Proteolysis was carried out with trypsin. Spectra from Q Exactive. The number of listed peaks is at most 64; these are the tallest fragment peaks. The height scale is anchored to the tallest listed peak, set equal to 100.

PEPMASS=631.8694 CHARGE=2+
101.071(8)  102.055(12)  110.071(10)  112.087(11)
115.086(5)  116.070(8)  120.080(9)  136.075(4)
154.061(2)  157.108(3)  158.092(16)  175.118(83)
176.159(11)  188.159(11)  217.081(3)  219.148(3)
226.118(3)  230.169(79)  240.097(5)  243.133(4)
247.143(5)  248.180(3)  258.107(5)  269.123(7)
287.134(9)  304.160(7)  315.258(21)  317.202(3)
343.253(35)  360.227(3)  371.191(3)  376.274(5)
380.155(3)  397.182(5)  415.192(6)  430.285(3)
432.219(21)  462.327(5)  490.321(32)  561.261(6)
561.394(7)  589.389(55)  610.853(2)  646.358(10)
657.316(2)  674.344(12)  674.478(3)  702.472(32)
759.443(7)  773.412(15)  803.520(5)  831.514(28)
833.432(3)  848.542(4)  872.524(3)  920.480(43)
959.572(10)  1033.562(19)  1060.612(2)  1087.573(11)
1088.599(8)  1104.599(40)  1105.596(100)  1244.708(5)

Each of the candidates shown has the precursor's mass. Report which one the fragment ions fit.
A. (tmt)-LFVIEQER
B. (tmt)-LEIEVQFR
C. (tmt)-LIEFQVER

Chosen: A ((tmt)-LFVIEQER). The counts of b and y ions that match are 13 for A, 4 for B and 6 for C.

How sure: near certain, 99%
Ion assignments: y1 at 175.118, y2 at 304.160, y3 at 432.219, y4 at 561.261, y5 at 674.344, y6 at 773.412, y7 at 920.480, b1 at 343.253, b2 at 490.321, b3 at 589.389, b4 at 702.472, b5 at 831.514, b6 at 959.572, y1-H2O at 157.108, y1-NH3 at 158.092, y2-NH3 at 287.134, y3-NH3 at 415.192, y5-NH3 at 657.316, a1 at 315.258, a2 at 462.327, a3 at 561.394, a4 at 674.478, a5 at 803.520, int FV-CO at 219.148, int EQ-H2O at 240.097, int IE at 243.133, int FV at 247.143, int EQ at 258.107, int FVI at 360.227, int IEQ at 371.191, immonium Q at 101.071, immonium E at 102.055, immonium R-NH3 at 112.087, immonium F at 120.080, intact tag at 230.169